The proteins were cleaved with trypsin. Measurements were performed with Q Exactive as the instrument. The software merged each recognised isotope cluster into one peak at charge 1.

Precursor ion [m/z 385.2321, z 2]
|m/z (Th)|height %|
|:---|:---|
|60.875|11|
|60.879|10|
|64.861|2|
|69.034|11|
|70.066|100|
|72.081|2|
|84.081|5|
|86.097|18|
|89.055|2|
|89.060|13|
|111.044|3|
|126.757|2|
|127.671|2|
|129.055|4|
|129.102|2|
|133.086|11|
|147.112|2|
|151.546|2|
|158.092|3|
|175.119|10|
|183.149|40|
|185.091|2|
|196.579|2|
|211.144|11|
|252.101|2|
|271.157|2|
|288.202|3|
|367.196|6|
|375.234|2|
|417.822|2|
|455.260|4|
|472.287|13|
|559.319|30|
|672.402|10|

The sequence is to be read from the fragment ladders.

Neutral precursor mass: 768.450 Da, from m/z 385.2321 at charge 2+.

y series, C-terminal residue first, counted from water plus a proton (19.018):
y1 175.119: +156.101 = R
y2 288.202: +113.083 = L/I
y3 375.234: +87.032 = S
y4 472.287: +97.053 = P
y5 559.319: +87.032 = S
y6 672.402: +113.083 = L/I
The gap from the last y ion to the whole peptide (MH+) is 97.05, which corresponds to P

With a calculated mass of 768.449 Da, PLSPSLR is the matched peptide. Caveat: nothing in these steps tells L from I.

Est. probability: 0.99
Explained peaks: 70.066 (Imm-P), 183.149 (a2), 559.319 (y5), 86.097 (Imm-L/I), 472.287 (y4), 211.144 (b2), 672.402 (y6), 175.119 (y1), 455.260 (y4-NH3), 288.202 (y2), 158.092 (y1-NH3), 271.157 (y5-H2O++), 375.234 (y3), 185.091 (int(SP))